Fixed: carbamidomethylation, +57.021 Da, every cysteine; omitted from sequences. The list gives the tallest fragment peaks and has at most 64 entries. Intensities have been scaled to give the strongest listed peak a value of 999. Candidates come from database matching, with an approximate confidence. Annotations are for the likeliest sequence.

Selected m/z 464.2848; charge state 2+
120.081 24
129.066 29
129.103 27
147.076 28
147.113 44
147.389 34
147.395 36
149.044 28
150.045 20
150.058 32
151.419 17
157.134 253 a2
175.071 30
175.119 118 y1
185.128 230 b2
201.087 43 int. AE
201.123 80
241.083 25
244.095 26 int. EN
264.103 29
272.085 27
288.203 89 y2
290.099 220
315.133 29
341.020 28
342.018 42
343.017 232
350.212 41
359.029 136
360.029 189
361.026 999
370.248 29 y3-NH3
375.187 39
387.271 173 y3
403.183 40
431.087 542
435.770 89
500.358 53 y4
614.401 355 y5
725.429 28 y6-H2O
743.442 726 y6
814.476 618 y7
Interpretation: LAENLVLR (prob. 0.99)
Calculated mass: 926.5549 Da
Bond coverage: 7 of 7
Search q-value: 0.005
Source protein: Delta-1-pyrroline-5-carboxylate synthase-like (LOC113505779, A0A7E5WU82)
Location: 291-298
Protein's organism: Trichoplusia ni

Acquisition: Species listed for the study: Spodoptera frugiperda and Trichoplusia ni. Sample details: strain: High Five; material: cells; extract: tryptic peptides, high pH reversed-phase prefractionated; method: MaxQuant Andromeda peak list, HCD FTMS. For digestion, trypsin was used. Peaks come from MaxQuant's processed lists, in which most multiply charged fragments are given as 1+.